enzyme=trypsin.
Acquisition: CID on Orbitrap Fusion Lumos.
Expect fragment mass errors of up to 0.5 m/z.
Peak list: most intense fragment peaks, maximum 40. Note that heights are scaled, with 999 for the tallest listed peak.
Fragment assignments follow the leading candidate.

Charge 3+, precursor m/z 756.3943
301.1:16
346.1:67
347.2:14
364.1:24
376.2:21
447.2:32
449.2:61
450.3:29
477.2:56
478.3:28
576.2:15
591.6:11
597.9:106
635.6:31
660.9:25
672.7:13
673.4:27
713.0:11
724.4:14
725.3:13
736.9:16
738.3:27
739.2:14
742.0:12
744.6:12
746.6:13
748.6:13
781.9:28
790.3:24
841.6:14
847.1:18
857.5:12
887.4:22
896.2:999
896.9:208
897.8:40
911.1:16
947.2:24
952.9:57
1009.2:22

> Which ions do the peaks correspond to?
376.2 y(1); 447.2 y(2); 660.9 y(7)++; 896.2 y(11)++; 597.9 y(11)+++; 952.9 y(12)++; 1009.2 y(13)++; 364.1 b(3); 477.2 b(4); 781.9 b(11)++; 346.1 b(3)-H2O; 449.2 a(4)

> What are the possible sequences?
YSLIPDEEEEK[TMT6plex]EEAK[TMT6plex] (99%)

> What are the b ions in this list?
b3, b4 and b11.

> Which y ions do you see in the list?
y1, y2, y7, y11, y12 and y13.

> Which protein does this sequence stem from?
Zinc finger CCHC domain-containing protein 17 (ZCCHC17, Q9NP64), residues 155 to 169.